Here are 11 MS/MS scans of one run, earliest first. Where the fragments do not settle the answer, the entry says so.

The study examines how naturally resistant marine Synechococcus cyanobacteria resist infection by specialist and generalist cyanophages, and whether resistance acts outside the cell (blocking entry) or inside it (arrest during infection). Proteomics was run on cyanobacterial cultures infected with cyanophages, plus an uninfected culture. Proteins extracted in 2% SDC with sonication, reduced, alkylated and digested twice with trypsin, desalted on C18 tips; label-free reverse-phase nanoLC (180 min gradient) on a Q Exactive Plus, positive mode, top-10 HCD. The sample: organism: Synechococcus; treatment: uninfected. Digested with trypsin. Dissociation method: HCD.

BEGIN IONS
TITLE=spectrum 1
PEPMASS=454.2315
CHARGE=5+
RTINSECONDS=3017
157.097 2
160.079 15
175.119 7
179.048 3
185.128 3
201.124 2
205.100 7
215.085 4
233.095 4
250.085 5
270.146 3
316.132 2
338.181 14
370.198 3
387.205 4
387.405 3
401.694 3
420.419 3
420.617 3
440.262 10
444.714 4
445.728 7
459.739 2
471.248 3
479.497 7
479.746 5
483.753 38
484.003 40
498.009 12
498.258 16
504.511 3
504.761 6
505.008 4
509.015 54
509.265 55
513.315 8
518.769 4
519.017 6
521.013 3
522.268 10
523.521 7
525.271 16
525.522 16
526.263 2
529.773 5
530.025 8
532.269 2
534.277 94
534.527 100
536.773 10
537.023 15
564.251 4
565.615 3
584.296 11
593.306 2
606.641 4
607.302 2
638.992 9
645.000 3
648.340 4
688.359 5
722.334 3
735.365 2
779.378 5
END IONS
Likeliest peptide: MTTPNRPSGRPESSGNRPAPR as its M+2 isotope [0.80]
Measured neutral mass: 2266.121 Da (M+2 peak)
Fragment matches: 175.119 = y1, 205.100 = a2, 215.085 = b2-H2O, 233.095 = b2, 316.132 = b3-H2O, 387.205 = y18^5, 387.405 = y18^5 isotope, 440.262 = y4, 471.248 = y9^2, 522.268 = y15^3, 584.296 = y11^2

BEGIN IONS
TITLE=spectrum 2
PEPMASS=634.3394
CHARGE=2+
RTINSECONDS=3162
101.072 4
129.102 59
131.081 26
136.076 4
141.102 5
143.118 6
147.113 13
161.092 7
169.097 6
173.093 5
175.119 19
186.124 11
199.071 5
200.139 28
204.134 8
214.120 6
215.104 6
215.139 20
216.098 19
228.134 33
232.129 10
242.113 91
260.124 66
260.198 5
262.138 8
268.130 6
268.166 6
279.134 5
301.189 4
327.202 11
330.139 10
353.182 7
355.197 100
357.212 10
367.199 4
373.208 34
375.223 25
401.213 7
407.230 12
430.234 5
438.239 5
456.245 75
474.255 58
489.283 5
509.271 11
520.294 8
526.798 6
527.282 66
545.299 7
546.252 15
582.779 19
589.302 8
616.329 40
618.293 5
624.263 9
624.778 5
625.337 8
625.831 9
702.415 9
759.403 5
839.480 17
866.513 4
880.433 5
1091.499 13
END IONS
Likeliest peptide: TNNVHTNVQLK [0.90]
Modifications: none; Theoretical neutral mass: 1266.6680 Da; Precursor error: -3.0 ppm; Bond coverage: 8 of 10; Measured neutral mass: 1266.664 Da
Fragment matches: 101.072 = Q immonium, 129.102 = y1-H2O, 147.113 = y1, 199.071 = b2-NH3, 216.098 = b2, 260.198 = y2, 301.189 = y5^2, 330.139 = b3, 526.798 = y9^2, 625.337 = precursor-H2O^2, 625.831 = precursor-NH3^2, 702.415 = y6, 839.480 = y7, 880.433 = b8

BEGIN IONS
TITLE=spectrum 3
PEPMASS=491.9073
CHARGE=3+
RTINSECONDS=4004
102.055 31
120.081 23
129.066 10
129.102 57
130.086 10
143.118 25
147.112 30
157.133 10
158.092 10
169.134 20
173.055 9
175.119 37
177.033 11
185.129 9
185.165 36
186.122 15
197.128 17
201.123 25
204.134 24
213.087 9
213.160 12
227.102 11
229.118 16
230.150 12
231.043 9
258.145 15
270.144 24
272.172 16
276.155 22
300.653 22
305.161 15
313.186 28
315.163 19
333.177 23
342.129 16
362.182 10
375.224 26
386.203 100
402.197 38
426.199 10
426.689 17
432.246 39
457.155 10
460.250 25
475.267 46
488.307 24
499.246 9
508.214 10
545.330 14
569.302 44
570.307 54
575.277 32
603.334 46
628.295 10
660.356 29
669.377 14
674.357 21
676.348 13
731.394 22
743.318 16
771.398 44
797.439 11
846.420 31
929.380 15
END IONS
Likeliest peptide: TKD(cam)PEDGADLVEK [0.35]; alternatively (cam)-TKDPEDGADLVEK [0.30]; alternatively TK(cam)DPEDGADLVEK [0.10]
The doubt is over which residue is modified.
Measured neutral mass: 1472.700 Da
Fragment matches (top candidate): 102.055 = E immonium, 129.102 = y1-H2O, 130.086 = y1-NH3, 147.112 = y1, 230.150 = b2, 258.145 = y2-H2O, 276.155 = y2, 342.129 = internal PED, 375.224 = y3, 402.197 = b3, 488.307 = y4, 499.246 = b4, 603.334 = y5, 628.295 = b5, 731.394 = y7, 743.318 = b6, 846.420 = y8

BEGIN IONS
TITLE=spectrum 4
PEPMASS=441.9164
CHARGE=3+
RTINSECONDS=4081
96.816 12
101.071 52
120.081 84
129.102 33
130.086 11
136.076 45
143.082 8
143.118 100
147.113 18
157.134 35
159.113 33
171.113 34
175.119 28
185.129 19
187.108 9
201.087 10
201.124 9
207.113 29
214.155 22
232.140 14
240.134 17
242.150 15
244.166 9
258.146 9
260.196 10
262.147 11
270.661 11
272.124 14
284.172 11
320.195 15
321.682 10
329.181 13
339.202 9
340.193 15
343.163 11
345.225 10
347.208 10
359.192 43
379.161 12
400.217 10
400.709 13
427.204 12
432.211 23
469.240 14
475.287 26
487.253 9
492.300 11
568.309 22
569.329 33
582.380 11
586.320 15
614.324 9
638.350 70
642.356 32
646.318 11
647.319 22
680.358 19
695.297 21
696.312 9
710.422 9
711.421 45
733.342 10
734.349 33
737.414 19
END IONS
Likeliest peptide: EKTQVVYSQIK as its M+1 isotope [0.99]
Modifications: none; Theoretical neutral mass: 1321.7242 Da; Bond coverage: 8 of 10; Measured neutral mass: 1322.727 Da (M+1 peak)
Fragment matches: 101.071 = Q immonium, 129.102 = y1-H2O, 130.086 = y1-NH3, 136.076 = Y immonium, 147.113 = y1, 240.134 = b2-H2O, 258.146 = b2, 260.196 = y2, 329.181 = internal TQV, 359.192 = b3, 379.161 = internal YSQ, 469.240 = b4-H2O, 475.287 = y4, 487.253 = b4, 568.309 = b5-H2O, 586.320 = b5, 638.350 = y5, 737.414 = y6

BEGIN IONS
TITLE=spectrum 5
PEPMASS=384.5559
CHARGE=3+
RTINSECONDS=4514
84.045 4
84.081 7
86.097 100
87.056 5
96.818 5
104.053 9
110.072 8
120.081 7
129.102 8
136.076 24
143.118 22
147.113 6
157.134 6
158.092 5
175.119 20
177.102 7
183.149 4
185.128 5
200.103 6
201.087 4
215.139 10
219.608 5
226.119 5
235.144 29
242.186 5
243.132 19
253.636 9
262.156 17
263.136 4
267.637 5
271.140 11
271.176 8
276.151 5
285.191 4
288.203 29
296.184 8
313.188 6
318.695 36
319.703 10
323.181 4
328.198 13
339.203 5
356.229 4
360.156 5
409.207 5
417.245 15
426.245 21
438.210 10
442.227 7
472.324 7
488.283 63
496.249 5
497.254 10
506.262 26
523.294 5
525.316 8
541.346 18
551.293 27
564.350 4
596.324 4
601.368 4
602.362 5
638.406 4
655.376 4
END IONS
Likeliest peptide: (cam)-HKDLIAEIR [0.60]; alternatively H(cam)KDLIAEIR [0.05]; alternatively HK(cam)DLIAEIR [0.05]
The doubt is over which residue is modified.
Measured neutral mass: 1150.646 Da
Fragment matches (top candidate): 84.045 = E-H2O immonium, 84.081 = K-NH3 immonium, 86.097 = L/I immonium, 110.072 = H immonium, 157.134 = internal IA-CO, 158.092 = y1-NH3, 175.119 = y1, 185.128 = internal IA, 201.087 = internal AE, 215.139 = internal EI-CO, 219.608 = b3^2, 243.132 = internal EI, 267.637 = b4-NH3^2, 271.176 = y2-NH3, 276.151 = b4^2, 288.203 = y2, 323.181 = b2, 417.245 = y3, 438.210 = b3, 488.283 = y4, 551.293 = b4, 601.368 = y5

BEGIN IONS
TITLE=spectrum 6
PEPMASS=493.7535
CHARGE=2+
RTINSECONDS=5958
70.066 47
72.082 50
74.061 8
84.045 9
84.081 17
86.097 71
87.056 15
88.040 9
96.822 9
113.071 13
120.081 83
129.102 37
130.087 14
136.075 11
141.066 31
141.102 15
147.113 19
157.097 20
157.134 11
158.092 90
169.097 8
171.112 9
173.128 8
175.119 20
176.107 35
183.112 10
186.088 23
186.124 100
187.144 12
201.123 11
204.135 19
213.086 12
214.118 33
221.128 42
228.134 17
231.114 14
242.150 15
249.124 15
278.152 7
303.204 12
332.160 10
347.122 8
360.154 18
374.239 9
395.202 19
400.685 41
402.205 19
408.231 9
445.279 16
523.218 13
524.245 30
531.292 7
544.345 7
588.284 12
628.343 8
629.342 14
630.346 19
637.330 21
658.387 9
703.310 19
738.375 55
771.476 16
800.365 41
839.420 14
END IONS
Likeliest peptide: FTTLEGYR [0.90]
Modifications: none; Theoretical neutral mass: 985.4869 Da; Precursor error: +5.6 ppm; Bond coverage: 6 of 7; Measured neutral mass: 985.492 Da
Fragment matches: 74.061 = T immonium, 84.045 = E-H2O immonium, 86.097 = L/I immonium, 120.081 = F immonium, 136.075 = Y immonium, 158.092 = y1-NH3, 175.119 = y1, 221.128 = a2, 231.114 = b2-H2O, 249.124 = b2, 332.160 = b3-H2O, 395.202 = y3, 524.245 = y4, 637.330 = y5, 738.375 = y6, 839.420 = y7

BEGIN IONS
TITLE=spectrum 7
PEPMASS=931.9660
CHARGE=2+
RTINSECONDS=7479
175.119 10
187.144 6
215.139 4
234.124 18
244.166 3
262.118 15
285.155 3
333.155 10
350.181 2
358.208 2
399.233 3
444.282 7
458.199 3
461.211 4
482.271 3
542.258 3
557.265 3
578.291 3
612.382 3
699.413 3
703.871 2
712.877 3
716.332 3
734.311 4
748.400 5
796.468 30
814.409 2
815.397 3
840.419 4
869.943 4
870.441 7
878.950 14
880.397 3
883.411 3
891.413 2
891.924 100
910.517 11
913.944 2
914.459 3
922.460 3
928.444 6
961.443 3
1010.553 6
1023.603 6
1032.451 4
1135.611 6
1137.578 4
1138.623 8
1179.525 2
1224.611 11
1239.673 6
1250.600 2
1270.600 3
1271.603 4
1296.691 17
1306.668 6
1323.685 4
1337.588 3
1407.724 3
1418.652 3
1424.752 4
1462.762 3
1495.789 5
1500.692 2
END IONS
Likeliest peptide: (cam)-SGAQGVGNPVVYVGSTTGR [0.40]
Measured neutral mass: 1861.917 Da
Fragment matches: 175.119 = y1, 458.199 = b5, 557.265 = b6, 578.291 = y6, 840.419 = y8, 922.460 = y9-NH3, 1135.611 = y11, 1306.668 = y13, 1462.762 = y15

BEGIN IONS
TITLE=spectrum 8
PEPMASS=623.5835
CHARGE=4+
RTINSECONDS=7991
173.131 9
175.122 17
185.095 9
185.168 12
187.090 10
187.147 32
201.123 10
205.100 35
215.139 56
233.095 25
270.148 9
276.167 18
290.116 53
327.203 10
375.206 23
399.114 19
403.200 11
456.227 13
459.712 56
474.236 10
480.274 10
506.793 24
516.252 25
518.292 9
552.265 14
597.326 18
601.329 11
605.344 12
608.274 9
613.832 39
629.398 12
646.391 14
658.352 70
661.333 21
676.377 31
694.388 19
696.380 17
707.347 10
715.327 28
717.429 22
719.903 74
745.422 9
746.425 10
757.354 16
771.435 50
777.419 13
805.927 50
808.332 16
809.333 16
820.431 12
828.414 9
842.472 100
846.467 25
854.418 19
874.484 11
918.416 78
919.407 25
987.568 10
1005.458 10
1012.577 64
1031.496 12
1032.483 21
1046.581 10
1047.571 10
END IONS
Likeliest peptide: VIHTATAWGDPERAEQVNVVAVK as its M+1 isotope [0.60]
Measured neutral mass: 2490.305 Da (M+1 peak)
Fragment matches: 185.168 = a2, 480.274 = y13^3, 605.344 = b6-H2O, 629.398 = y6, 676.377 = b7-H2O, 694.388 = b7, 719.903 = y13^2, 777.419 = y14^2, 805.927 = y15^2

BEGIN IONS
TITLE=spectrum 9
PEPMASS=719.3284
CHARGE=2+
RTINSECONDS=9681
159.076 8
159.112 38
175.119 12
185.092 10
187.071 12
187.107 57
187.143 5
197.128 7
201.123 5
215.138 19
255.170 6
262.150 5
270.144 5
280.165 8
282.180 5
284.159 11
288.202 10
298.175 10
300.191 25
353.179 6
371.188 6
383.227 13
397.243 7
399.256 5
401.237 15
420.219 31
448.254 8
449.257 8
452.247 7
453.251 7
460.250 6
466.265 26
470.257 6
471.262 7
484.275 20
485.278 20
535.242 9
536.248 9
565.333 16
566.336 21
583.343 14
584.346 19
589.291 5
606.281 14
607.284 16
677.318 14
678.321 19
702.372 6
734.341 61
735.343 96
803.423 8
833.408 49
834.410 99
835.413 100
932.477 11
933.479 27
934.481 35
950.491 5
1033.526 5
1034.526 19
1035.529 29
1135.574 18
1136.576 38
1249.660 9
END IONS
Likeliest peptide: N(deam)AADDFTLEGDLR [0.90]
Modifications: deamidation on N1; Theoretical neutral mass: 1436.6420 Da; Precursor error: +0.2 ppm; Bond coverage: 8 of 12; Measured neutral mass: 1436.642 Da
Fragment matches: 159.076 = a2, 175.119 = y1, 187.071 = b2, 288.202 = y2, 460.250 = y4, 589.291 = y5, 702.372 = y6, 803.423 = y7, 932.477 = y8-H2O, 950.491 = y8

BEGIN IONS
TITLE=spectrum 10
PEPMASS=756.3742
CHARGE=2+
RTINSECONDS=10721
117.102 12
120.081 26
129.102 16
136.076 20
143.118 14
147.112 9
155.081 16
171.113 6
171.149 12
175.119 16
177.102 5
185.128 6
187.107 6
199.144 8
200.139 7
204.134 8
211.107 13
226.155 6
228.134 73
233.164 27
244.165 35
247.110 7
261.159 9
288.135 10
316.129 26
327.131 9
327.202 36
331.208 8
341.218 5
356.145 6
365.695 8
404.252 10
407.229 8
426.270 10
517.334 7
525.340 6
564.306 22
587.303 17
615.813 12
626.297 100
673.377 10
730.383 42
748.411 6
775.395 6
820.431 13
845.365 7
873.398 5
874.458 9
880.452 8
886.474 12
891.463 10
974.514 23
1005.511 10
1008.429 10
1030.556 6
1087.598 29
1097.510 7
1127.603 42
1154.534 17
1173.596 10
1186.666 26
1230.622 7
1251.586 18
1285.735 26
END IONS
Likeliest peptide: IFPGGDT(fo)EFLYPK [0.85]
Modifications: formylation on T7; Theoretical neutral mass: 1510.7344 Da; Precursor error: -0.4 ppm; Bond coverage: 7 of 12; Measured neutral mass: 1510.734 Da
Fragment matches: 120.081 = F immonium, 129.102 = y1-H2O, 136.076 = Y immonium, 147.112 = y1, 226.155 = y2-H2O, 233.164 = a2, 244.165 = y2, 261.159 = b2, 327.131 = internal PGGD, 407.229 = y3, 626.297 = y11^2, 845.365 = b8, 1097.510 = y9, 1154.534 = y10, 1251.586 = y11

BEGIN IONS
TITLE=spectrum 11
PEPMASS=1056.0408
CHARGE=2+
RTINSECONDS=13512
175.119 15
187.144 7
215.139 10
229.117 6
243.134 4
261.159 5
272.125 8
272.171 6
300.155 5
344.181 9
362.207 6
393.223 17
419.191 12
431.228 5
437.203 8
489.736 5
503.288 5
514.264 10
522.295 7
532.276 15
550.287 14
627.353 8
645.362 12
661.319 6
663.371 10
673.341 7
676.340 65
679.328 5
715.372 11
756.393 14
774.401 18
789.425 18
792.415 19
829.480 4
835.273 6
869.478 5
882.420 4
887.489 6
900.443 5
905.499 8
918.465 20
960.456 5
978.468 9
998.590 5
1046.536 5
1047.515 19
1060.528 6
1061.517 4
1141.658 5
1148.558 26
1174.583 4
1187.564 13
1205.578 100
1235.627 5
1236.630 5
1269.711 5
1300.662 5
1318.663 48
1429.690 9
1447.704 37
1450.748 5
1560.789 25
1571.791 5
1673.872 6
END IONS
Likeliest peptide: TSTFLLEIGTEELPADFAR as its M+1 isotope [0.99]
Modifications: none; Theoretical neutral mass: 2109.0630 Da; Bond coverage: 12 of 18; Measured neutral mass: 2110.067 Da (M+1 peak)
Fragment matches: 175.119 = y1, 215.139 = internal LE-CO, 243.134 = internal LE, 261.159 = internal FL, 272.125 = b3-H2O, 300.155 = internal EIG, 362.207 = internal TFL, 393.223 = y3, 419.191 = b4-H2O, 437.203 = b4, 503.288 = internal FLLE, 522.295 = a5, 532.276 = b5-H2O, 550.287 = b5, 645.362 = b6-H2O, 663.371 = b6, 676.340 = y6, 774.401 = b7-H2O, 789.425 = y7, 792.415 = b7, 887.489 = b8-H2O, 905.499 = b8, 918.465 = y8, 1046.536 = precursor-H2O^2, 1047.515 = y9, 1148.558 = y10, 1187.564 = y11-H2O, 1205.578 = y11, 1300.662 = y12-H2O, 1318.663 = y12, 1429.690 = y13-H2O, 1447.704 = y13, 1560.789 = y14, 1673.872 = y15